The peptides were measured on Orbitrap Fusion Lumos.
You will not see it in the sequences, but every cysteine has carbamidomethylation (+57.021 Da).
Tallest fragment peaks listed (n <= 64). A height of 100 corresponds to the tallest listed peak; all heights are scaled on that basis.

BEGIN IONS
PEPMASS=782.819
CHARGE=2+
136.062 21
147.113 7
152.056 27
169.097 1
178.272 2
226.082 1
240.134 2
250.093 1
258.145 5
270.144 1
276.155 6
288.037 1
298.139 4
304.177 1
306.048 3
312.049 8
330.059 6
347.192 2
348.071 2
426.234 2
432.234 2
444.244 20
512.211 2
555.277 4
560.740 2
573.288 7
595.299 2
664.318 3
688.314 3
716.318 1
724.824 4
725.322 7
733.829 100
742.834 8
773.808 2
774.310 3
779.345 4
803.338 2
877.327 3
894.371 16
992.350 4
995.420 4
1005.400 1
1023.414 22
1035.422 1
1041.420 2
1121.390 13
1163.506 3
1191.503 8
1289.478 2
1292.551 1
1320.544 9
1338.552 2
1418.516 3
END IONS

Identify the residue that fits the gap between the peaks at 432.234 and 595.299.
Here the gap is 163.065, a match for tyrosine (Y) with its residue mass of 163.063.

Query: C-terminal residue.
Lysine (K)

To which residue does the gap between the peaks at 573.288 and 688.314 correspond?
The spacing comes out at 115.026. That corresponds to aspartate (D), residue mass 115.027.

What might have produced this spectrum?
RFQYS[+79.9663]DDEPAEK
ID confidence: 0.99

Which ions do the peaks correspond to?
733.829 [p-98^2], 1023.414 [b8-98], 444.244 [y4], 894.371 [b7-98], 1121.390 [b8], 1320.544 [b11-98], 1191.503 [b10-98], 573.288 [y5], 147.113 [y1], 276.155 [y2], 258.145 [y2-18], 555.277 [y5-18], 779.345 [b6-98], 298.139 [int(EPA)], 992.350 [b7], 688.314 [y6], 1418.516 [b11], 664.318 [b5-98], 774.310 [p-17^2], 877.327 [b6], 1289.478 [b10], 432.234 [b3], 512.211 [b8-98^2], 560.740 [b9-98^2], 803.338 [y7], 347.192 [y3], 773.808 [p-18^2], 426.234 [y4-18], 595.299 [b4], 1035.422 [y9-98], 304.177 [b2], 169.097 [int(PA)]

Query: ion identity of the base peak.
The annotation at m/z 733.829 is p-98^2, which stands for the whole peptide after loss of phosphoric acid.

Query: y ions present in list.
y1, y2, y3, y4, y5, y6 and y7.

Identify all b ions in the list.
b2, b3, b4, b6, b7, b8, b10 and b11.

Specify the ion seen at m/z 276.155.
The ion observed at m/z 276.155 is y2. It represents the last 2 residues (EK), charge 1+.